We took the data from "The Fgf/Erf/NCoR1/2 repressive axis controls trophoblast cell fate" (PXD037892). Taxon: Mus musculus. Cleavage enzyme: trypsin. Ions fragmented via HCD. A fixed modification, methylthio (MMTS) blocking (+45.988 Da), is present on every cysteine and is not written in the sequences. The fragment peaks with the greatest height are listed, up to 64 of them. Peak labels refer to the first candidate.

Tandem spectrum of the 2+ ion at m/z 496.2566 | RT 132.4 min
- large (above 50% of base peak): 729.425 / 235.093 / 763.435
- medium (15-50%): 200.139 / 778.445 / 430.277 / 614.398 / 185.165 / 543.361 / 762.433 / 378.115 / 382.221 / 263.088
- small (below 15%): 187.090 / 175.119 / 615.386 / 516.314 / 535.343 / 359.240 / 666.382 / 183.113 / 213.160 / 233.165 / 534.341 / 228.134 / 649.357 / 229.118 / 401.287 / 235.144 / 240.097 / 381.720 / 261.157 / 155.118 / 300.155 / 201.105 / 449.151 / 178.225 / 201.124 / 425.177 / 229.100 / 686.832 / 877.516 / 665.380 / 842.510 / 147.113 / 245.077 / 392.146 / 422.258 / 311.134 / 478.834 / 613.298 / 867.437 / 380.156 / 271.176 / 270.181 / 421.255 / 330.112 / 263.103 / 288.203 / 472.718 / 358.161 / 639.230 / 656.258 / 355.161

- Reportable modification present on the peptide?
  No modification to report.

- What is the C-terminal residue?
  Arginine, i.e. R.

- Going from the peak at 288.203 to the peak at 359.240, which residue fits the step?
  Spacing 71.037 -> alanine (A), residue mass 71.037.

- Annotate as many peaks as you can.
  729.425: y_7 | 235.093: a_2 | 430.277: y_4 | 614.398: y_6 | 543.361: y_5 | 378.115: b_3 | 263.088: b_2 | 175.119: y_1 | 359.240: y_3 | 229.118: int LD | 300.155: int LDA | 449.151: b_4 | 201.124: int LD-CO | 842.510: y_8 | 245.077: b_2-H2O | 271.176: y_2-NH3 | 288.203: y_2

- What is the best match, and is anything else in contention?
  CLDALAALR (prob. 99%)
Likely also present: LVYVDLLR (2+), giving 213.160: b_2 | 401.287: y_3 | 516.314: y_4 | 615.386: y_5 | 778.445: y_6 | 877.516: y_7